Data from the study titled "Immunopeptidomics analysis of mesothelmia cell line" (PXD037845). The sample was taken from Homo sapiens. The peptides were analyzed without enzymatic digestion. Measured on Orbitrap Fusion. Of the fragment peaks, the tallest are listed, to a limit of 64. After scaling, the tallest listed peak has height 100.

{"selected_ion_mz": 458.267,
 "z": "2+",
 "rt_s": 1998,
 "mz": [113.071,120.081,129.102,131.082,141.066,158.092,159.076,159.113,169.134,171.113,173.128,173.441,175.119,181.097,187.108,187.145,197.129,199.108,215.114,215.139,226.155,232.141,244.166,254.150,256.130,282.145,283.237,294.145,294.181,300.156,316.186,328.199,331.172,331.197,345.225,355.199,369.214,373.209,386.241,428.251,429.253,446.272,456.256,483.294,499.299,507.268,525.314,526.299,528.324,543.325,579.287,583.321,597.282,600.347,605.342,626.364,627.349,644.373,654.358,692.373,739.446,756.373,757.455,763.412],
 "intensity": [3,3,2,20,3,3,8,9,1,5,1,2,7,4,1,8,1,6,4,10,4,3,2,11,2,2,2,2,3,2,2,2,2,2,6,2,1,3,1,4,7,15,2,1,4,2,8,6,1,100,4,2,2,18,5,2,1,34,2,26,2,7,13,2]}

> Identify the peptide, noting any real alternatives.
GTITPTIGR
Posterior probability: 99%

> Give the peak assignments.
131.082 -> a2, 141.066 -> b2-18, 158.092 -> y1-17, 159.076 -> b2, 171.113 -> internal IG, 175.119 -> y1, 181.097 -> internal TP-18, 187.145 -> internal TI-28, 197.129 -> internal TI-18, 199.108 -> internal TP, 215.114 -> y2-17, 215.139 -> internal TI, 232.141 -> y2, 244.166 -> a3, 254.150 -> b3-18, 282.145 -> internal TPT-18, 300.156 -> internal TPT, 316.186 -> internal TIT, 328.199 -> y3-17, 345.225 -> y3, 355.199 -> b4-18, 369.214 -> internal PTIG, 373.209 -> b4, 446.272 -> y4, 525.314 -> y5-18, 526.299 -> y5-17, 543.325 -> y5, 626.364 -> y6-18, 627.349 -> y6-17, 644.373 -> y6, 739.446 -> y7-18, 757.455 -> y7

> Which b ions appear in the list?
b2 and b4.

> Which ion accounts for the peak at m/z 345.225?
m/z 345.225 is labelled y3, which refers to the last 3 residues (IGR), charge 1+.

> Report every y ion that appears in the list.
y1, y2, y3, y4, y5, y6 and y7.